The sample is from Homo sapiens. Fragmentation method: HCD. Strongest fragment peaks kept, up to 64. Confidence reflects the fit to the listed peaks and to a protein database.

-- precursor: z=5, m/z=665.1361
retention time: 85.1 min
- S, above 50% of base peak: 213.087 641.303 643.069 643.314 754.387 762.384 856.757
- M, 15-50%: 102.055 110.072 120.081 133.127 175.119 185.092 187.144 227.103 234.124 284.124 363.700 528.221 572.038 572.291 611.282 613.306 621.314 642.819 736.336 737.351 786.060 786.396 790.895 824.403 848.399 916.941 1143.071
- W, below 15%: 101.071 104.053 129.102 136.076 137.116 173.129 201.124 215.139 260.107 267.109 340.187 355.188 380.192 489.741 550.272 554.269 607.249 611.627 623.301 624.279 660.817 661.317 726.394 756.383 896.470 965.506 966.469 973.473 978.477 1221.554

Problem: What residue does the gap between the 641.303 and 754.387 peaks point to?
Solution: The gap comes to 113.084. The residue that fits is leucine or isoleucine (L/I), residue mass 113.084.

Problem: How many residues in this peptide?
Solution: A total of 28 residues.

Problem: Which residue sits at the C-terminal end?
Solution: Asparagine (N).

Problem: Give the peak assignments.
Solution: 978.48 y8; 489.74 y8^2; 554.27 y9^2; 1221.55 y10; 611.28 y10^2; 660.82 y11^2; 790.90 y13^2; 848.40 y14^2; 916.94 y15^2; 611.63 y15^3; 973.47 y16^2; 1143.07 y19^2; 762.38 y19^3; 786.06 y20^3; 824.40 y21^3; 856.76 y22^3; 528.22 b4; 641.30 b5; 754.39 b6; 966.47 b8; 623.30 b5-18; 624.28 b5-17; 737.35 b6-17; 234.12 a2; 613.31 a5; 726.39 a6; 185.09 internal PD-28; 213.09 internal PD; 227.10 internal PE; 267.11 internal EH; 284.12 internal PDA; 340.19 internal PEL; 380.19 internal EHL; 102.06 immonium E; 110.07 immonium H; 120.08 immonium F; 661.32 y11^2 iso1; 786.40 y20^3 iso1

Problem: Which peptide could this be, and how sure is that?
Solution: NFEHLIPDAPELIHDFLVNEKDASC[+57.0215]KRN (confidence 99%)

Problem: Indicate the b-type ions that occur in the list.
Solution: b4, b5, b6 and b8.

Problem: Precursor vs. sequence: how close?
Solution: A theoretical m/z of 665.1322 puts the error at +5.8 ppm.

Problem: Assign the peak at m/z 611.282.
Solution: m/z: 611.282 | Ion: y10^2 | Description: the last 10 residues (NEKDASCKRN), charge 2+